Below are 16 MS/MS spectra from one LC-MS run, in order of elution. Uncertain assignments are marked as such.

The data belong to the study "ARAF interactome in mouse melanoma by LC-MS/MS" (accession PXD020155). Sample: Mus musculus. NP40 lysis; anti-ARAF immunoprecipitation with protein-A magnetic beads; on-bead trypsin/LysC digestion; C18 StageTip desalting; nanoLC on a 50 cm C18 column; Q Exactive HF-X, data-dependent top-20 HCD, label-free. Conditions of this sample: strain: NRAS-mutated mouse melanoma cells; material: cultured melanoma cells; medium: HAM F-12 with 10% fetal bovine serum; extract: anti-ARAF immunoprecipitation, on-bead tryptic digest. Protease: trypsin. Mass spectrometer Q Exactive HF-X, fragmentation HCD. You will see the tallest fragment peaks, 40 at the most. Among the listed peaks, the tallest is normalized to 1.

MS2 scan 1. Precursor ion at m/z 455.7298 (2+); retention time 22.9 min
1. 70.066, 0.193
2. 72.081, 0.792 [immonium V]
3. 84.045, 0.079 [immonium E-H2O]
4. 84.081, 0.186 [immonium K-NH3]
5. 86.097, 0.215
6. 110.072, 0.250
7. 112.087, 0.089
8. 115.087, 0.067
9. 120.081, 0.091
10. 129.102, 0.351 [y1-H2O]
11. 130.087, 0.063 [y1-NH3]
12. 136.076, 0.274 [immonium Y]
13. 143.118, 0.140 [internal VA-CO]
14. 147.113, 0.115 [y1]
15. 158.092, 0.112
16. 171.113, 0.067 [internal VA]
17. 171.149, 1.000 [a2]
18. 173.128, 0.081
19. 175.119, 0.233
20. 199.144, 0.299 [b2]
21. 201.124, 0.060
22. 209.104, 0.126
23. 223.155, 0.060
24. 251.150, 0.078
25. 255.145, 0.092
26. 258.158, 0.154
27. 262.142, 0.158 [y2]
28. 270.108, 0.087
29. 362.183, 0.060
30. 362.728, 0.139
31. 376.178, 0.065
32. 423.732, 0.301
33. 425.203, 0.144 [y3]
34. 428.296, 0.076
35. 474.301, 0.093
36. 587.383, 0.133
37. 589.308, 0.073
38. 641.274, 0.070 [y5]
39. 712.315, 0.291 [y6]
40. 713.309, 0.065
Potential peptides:
1. VVASEYDK | very high
Mass error: +0.8 ppm
Intensity explained: 57%
From protein: E3 ubiquitin-protein ligase MYCBP2 (Mycbp2, Q7TPH6)
Location: 3551-3558
Measured neutral mass: 909.445 Da

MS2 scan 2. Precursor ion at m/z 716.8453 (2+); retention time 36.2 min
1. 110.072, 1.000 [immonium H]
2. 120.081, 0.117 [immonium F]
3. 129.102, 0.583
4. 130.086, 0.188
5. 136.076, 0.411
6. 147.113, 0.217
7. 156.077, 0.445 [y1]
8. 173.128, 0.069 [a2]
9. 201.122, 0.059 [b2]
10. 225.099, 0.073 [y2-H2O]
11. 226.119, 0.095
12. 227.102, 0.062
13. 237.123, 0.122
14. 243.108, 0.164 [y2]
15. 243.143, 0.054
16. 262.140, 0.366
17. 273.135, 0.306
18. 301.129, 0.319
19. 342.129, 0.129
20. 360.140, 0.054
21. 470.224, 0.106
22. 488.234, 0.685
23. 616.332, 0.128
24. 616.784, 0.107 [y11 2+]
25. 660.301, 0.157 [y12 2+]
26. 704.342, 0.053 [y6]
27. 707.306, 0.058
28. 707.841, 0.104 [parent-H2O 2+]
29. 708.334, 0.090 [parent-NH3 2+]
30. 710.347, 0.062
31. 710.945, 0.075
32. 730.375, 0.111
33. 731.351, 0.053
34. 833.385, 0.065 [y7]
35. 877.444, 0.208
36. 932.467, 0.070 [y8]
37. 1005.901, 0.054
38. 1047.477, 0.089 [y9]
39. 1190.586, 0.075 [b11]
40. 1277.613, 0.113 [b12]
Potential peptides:
1. LSGQDVERGTFSH | very high
Mass error: +1.2 ppm
Intensity explained: 39%
Measured neutral mass: 1431.676 Da

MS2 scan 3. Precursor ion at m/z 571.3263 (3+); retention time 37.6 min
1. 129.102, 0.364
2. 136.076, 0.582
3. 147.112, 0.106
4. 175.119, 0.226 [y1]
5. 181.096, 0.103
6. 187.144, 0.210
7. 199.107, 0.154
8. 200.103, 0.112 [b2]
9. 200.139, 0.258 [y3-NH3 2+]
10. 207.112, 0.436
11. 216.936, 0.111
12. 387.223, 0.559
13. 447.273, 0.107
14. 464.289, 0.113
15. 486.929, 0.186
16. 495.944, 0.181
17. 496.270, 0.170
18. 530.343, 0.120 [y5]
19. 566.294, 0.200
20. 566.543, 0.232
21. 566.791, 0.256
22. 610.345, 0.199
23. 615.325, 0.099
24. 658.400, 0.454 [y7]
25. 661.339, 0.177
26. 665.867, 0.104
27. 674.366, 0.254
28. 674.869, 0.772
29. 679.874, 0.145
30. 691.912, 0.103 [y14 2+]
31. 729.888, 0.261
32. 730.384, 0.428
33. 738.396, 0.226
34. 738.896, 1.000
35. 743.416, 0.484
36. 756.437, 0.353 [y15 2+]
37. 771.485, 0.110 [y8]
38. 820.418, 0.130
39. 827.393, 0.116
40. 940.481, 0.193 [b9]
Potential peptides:
1. AQEEARAALLGAGGLKR as its M+1 isotope | high
Intensity explained: 19%
From protein: Death-associated protein kinase 3 (Dapk3, O54784)
Location: 390-406
Measured neutral mass: 1710.957 Da (M+1 peak)

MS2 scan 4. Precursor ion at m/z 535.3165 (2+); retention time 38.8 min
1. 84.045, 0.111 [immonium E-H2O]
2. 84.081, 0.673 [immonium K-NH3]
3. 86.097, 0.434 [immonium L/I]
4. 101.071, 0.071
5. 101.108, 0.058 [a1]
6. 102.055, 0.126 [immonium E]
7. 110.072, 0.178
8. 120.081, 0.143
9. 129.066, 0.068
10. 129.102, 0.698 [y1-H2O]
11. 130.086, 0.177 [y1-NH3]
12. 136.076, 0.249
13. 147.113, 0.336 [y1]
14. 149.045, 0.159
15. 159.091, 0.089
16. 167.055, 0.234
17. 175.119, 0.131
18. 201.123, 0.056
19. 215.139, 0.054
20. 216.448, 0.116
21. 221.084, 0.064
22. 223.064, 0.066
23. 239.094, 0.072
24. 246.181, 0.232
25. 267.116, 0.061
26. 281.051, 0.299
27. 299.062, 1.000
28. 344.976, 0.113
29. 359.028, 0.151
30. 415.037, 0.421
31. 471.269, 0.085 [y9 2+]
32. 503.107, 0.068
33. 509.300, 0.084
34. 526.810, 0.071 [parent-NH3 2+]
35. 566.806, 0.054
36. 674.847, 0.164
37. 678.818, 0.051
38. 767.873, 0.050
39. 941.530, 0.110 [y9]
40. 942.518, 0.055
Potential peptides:
1. KPDGELLGIK | low
Measured neutral mass: 1068.618 Da

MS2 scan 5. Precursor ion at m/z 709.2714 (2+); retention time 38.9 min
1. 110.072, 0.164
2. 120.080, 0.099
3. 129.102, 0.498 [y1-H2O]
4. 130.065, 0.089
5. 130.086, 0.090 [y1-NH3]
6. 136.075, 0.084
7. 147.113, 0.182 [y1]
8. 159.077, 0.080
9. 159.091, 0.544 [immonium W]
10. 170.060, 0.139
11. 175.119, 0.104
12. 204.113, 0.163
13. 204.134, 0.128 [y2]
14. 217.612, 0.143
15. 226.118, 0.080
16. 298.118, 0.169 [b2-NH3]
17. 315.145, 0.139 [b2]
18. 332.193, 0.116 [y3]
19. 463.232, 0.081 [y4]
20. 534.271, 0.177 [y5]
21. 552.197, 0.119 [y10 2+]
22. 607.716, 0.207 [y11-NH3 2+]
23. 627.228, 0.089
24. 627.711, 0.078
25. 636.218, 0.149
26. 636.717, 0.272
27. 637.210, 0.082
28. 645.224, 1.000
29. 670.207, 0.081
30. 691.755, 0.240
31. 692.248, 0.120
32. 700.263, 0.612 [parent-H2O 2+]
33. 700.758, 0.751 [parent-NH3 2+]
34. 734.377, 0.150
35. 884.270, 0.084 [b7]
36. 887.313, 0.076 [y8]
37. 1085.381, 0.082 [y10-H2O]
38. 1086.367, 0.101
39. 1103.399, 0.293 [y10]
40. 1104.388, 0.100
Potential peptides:
1. WQSEAEDAMQGK, carrying a calcium ion in place of two protons (+37.947 Da) at an undetermined site | high
From protein: HECT domain E3 ubiquitin protein ligase 4 (Hectd4, E9Q2E4)
Location: 1391-1402
Measured neutral mass: 1416.528 Da

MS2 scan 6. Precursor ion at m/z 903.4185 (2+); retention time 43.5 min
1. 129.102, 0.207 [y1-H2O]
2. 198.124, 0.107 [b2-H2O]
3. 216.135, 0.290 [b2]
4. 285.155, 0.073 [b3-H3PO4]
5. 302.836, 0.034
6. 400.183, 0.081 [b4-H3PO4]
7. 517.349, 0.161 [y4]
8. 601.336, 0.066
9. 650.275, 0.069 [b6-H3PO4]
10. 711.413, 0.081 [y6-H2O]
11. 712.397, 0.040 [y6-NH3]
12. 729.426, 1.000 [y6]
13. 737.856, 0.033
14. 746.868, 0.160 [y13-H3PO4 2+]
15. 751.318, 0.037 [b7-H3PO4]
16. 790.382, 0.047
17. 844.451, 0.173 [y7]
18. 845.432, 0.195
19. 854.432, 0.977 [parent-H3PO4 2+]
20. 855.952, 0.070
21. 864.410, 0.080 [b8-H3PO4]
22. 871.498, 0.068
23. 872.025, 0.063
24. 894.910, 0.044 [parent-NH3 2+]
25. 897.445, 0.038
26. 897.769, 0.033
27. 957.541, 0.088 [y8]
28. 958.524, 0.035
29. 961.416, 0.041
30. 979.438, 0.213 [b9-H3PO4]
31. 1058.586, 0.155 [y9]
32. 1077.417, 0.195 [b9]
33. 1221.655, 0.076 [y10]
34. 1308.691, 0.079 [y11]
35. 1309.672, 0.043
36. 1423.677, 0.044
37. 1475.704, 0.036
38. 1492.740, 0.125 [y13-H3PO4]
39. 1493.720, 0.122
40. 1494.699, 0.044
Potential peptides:
1. SKS[Phospho]DSYTLDPDTLRK | very high
Mass error: -1.1 ppm
Intensity explained: 82%
From protein: E3 ubiquitin-protein ligase MYCBP2 (Mycbp2, Q7TPH6)
Location: 2941-2955
Measured neutral mass: 1804.822 Da

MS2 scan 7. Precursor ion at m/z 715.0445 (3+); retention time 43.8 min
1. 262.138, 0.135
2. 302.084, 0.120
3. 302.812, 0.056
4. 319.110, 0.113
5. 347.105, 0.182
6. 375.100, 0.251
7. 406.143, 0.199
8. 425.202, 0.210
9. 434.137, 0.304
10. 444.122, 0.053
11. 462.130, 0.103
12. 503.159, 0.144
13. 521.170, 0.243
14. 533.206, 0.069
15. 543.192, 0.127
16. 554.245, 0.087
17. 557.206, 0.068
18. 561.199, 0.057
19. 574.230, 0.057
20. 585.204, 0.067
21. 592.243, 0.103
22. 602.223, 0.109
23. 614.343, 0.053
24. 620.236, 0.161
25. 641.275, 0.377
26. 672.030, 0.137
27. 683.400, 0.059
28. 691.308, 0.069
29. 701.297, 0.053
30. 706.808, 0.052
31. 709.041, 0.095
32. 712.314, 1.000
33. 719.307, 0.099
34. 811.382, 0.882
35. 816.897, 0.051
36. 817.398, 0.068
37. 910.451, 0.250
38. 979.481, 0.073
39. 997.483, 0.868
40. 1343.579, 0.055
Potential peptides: unknown
Measured neutral mass: 2142.112 Da

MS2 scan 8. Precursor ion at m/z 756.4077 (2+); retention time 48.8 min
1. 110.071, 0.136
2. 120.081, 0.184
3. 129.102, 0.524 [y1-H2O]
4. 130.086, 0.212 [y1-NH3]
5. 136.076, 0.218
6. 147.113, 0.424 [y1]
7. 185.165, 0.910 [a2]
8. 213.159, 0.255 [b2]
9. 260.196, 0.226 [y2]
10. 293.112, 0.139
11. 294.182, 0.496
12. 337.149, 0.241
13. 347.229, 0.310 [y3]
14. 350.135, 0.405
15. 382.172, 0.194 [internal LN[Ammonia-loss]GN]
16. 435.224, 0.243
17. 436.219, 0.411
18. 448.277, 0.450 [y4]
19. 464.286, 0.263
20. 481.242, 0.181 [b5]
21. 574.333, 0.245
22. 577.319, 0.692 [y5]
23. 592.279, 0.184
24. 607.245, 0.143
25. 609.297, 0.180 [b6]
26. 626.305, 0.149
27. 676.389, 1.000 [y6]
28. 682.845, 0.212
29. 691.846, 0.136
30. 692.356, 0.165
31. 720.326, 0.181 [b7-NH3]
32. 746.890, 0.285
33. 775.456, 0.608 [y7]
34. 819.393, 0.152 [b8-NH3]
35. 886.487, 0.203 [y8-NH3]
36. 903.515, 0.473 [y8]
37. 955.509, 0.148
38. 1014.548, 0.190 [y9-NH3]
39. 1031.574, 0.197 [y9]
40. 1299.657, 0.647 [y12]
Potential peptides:
1. VLN[Ammonia-loss]GNQQVVETSLK | very low
2. VLNGN[Ammonia-loss]QQVVETSLK | very low
The site of the modification is ambiguous.
Measured neutral mass: 1510.801 Da

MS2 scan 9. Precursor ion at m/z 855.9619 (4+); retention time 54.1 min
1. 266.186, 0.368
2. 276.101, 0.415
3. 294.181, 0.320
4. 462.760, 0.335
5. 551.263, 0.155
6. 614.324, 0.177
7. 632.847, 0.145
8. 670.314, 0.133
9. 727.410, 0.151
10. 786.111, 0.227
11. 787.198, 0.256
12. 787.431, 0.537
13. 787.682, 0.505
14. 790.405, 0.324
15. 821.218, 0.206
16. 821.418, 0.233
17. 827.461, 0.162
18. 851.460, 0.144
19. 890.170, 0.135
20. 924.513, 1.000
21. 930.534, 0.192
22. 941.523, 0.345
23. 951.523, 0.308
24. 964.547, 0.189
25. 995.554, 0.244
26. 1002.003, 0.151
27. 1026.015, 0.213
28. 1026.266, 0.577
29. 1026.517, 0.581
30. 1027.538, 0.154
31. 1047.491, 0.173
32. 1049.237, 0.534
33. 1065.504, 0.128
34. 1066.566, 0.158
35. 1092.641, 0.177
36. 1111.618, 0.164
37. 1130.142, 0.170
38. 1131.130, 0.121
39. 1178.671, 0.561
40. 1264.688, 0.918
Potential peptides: no reliable match
Measured neutral mass: 3419.818 Da

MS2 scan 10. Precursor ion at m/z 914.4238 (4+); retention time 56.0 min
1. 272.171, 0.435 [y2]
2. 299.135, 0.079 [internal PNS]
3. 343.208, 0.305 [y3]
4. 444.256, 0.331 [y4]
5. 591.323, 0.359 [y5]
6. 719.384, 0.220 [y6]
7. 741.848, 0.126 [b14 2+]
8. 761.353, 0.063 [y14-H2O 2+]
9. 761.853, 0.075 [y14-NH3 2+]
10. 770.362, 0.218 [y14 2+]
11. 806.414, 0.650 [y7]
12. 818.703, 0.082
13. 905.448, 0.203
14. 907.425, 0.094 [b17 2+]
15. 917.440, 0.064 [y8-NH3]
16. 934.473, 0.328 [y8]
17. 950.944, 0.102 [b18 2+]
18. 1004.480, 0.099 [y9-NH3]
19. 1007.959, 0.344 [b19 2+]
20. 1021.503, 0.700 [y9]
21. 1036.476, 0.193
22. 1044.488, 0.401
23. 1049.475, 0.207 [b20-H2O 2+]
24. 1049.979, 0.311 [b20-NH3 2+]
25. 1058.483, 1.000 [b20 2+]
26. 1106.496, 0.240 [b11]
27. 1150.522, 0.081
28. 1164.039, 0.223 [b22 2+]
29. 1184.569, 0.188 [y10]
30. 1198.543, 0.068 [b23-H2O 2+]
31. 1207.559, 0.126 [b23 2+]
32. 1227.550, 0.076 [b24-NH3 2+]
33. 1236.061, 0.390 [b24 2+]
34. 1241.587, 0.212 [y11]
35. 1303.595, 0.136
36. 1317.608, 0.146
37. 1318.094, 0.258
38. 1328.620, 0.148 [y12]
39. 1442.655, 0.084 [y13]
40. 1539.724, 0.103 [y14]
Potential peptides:
1. GPANGFR[Methyl]GGYDGYRPSFSNTPNSGYSQSQFTAPR | low
2. GPANGFRGGYD[Methyl]GYRPSFSNTPNSGYSQSQFTAPR | very low
The site of the modification is ambiguous.
Measured neutral mass: 3653.666 Da

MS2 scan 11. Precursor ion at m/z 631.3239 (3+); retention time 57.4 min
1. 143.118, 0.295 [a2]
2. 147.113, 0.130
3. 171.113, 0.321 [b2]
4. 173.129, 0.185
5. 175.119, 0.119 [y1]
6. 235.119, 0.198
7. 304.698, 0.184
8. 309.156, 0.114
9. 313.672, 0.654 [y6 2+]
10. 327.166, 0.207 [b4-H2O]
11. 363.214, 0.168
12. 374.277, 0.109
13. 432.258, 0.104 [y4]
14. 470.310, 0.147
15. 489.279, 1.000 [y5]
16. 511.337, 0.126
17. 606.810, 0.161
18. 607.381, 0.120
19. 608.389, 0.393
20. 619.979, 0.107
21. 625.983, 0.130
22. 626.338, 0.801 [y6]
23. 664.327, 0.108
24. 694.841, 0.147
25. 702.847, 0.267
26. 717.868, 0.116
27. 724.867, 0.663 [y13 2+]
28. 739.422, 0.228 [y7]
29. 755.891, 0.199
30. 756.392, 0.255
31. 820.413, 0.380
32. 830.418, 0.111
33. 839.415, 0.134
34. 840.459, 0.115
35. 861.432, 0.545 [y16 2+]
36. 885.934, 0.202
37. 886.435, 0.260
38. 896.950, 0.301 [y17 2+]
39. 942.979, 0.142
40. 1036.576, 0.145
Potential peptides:
1. VASSVPVENFTIHGGLSR with a sodium ion in place of a proton (+21.982 Da); the site is not settled | high
From protein: 2-oxoglutarate dehydrogenase complex component E1 (Ogdh, Q60597)
Location: 620-637
Measured neutral mass: 1890.950 Da

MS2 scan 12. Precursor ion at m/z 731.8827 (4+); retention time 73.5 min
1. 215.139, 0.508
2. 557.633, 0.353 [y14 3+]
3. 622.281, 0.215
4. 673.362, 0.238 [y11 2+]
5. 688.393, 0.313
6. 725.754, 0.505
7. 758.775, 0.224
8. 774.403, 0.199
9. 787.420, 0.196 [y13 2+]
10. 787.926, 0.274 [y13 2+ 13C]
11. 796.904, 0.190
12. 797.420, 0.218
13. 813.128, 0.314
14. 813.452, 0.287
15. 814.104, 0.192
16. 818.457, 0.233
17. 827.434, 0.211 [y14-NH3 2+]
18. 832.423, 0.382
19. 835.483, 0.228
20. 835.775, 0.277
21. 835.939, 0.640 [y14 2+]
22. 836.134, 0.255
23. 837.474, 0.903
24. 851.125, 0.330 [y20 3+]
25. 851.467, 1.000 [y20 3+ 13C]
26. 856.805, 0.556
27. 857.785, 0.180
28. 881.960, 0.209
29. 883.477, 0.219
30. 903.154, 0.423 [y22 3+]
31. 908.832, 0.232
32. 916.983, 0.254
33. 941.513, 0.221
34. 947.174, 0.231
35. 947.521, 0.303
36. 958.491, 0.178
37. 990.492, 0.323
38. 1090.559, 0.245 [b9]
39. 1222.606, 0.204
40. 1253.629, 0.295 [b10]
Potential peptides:
1. SEGVLVRYWYPIDMLERPPAGYRR as its M+1 isotope | high
Intensity explained: 33%
From protein: HECT domain E3 ubiquitin protein ligase 4 (Hectd4, E9Q2E4)
Location: 2816-2839
Measured neutral mass: 2923.502 Da (M+1 peak)

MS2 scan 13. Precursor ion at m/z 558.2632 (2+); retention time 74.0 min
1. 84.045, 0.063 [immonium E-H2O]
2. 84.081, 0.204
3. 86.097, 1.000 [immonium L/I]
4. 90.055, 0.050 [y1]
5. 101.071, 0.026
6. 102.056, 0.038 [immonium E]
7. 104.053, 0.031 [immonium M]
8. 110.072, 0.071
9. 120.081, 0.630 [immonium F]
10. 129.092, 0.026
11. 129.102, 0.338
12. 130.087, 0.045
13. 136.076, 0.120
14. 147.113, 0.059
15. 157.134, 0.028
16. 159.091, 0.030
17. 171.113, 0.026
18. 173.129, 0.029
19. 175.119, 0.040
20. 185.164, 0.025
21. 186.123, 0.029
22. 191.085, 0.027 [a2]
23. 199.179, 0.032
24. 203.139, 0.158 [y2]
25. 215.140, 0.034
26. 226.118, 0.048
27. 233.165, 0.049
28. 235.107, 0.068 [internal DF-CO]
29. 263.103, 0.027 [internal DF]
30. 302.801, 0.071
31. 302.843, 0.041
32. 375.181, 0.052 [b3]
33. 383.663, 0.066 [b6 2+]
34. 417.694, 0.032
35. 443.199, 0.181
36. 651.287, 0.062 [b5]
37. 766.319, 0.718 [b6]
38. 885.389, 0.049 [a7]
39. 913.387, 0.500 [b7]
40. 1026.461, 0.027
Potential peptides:
1. SMRFEDFLA | very high
Mass error: +0.1 ppm
Intensity explained: 69%
From protein: 2-oxoglutarate dehydrogenase-like, mitochondrial (Ogdhl, E9Q7L0)
Location: 267-275
Measured neutral mass: 1114.512 Da

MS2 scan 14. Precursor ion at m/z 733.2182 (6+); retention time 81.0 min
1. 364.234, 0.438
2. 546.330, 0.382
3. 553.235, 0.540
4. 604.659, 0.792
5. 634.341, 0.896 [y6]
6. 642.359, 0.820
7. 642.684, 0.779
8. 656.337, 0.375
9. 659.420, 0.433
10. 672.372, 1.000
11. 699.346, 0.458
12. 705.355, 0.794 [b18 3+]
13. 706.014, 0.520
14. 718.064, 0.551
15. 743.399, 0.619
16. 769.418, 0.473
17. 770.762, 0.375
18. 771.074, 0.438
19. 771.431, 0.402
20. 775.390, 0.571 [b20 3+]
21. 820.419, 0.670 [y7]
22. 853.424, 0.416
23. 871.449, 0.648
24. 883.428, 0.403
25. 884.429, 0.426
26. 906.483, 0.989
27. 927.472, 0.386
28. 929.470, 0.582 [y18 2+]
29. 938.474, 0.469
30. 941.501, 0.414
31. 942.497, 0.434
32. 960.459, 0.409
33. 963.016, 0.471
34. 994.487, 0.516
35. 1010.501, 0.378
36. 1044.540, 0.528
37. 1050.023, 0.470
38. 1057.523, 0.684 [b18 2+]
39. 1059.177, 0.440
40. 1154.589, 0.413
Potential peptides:
1. EYIGHRDGIWDVSVTRTQPIVLGTASADHTALLWSIETGK as its M+1 isotope | low
Measured neutral mass: 4393.266 Da (M+1 peak)

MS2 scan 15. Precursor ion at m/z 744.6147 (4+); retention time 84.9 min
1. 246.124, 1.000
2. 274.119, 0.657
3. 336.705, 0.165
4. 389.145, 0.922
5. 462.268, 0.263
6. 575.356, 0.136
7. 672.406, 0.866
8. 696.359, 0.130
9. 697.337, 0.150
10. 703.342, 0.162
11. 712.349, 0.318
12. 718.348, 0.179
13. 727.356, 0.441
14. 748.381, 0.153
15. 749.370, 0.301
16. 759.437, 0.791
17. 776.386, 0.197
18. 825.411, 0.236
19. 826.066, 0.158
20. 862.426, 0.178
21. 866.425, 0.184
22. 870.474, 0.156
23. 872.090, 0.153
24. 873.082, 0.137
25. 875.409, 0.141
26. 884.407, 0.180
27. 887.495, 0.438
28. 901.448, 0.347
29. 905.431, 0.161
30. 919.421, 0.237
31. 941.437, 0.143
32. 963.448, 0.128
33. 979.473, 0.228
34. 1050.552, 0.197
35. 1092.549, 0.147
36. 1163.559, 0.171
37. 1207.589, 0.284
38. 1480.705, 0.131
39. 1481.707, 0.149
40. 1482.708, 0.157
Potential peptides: not identified
Measured neutral mass: 2974.430 Da

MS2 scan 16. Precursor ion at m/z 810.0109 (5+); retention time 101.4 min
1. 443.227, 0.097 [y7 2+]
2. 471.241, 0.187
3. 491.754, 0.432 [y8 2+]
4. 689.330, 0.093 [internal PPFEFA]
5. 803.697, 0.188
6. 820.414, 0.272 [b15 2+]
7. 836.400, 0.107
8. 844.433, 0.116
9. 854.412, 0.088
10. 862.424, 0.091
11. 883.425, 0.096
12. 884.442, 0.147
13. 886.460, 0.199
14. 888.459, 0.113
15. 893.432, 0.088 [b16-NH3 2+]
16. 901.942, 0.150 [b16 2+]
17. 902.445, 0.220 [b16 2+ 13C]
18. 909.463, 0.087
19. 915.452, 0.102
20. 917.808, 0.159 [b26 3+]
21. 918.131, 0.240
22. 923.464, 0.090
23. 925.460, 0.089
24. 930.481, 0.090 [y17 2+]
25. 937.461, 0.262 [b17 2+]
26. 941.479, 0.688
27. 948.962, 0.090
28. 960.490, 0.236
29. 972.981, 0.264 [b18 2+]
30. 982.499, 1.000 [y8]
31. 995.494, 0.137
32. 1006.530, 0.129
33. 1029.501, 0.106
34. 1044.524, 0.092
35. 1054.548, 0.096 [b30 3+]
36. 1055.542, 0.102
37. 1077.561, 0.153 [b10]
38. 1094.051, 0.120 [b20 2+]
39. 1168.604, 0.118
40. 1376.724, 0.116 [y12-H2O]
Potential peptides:
1. AALQDLTRAHVDSFNYAALEGLSHAVQ[Deamidated]AIPPFEFAFK | moderate
2. AALQDLTRAHVDSFNYAALEGLSHAVQAIPPFEFAFK as its M+1 isotope | very low
Deamidation and a 13C precursor both add about 1 Da.
From protein: DNA-directed RNA polymerase I subunit RPA2 (Polr1b, P70700)
Location: 33-69
Measured neutral mass: 4045.018 Da